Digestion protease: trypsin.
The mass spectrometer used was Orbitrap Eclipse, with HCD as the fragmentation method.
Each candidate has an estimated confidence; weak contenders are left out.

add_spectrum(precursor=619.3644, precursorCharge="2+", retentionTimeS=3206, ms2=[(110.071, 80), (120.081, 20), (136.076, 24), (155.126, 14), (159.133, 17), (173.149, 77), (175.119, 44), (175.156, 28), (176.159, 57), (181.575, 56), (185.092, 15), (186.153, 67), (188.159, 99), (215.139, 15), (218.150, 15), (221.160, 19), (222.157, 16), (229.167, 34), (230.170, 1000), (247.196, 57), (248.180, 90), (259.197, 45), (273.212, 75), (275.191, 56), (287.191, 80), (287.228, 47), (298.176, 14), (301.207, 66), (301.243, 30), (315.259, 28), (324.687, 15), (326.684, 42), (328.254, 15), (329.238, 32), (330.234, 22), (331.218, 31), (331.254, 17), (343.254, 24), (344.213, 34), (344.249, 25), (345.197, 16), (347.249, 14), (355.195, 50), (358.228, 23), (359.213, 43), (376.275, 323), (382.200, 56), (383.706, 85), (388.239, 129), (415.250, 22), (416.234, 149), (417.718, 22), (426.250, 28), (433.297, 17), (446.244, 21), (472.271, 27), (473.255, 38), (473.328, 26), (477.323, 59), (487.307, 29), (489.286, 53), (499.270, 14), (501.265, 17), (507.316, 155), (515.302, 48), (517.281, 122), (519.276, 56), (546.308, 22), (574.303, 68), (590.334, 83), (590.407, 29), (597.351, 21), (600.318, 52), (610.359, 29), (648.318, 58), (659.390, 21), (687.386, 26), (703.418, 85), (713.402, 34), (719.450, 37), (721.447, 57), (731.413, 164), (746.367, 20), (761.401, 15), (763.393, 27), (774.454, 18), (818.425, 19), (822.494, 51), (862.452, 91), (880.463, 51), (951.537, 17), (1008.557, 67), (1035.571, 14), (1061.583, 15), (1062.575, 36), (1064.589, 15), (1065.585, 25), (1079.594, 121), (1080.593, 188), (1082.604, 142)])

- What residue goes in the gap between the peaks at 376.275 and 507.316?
  Delta = 131.041; match: methionine (M) (residue mass 131.040).

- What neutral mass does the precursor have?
  Neutral mass: 1236.714 Da; formula: (m/z − 1.00728) × 2.

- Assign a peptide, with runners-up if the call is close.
  (+229.16)-GETTLMK(+229.16)
How sure: confident

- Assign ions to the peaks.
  {"whole tag": 230.170, "a1": 259.197, "b1": 287.191, "y1": 376.275, "a2": 388.239, "b2": 416.234, "a3": 489.286, "b3-H2O": 499.270, "y2": 507.316, "b3": 517.281, "b4-H2O": 600.318, "prec-H2O++": 610.359, "a5": 703.418, "b5-H2O": 713.402, "y4": 721.447, "b5": 731.413, "y5": 822.494, "b6": 862.452, "y6": 951.537}

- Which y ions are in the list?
  y1, y2, y4, y5 and y6.

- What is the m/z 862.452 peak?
  m/z 862.452 represents b6, namely the first 6 residues (GETTLM), charge 1+.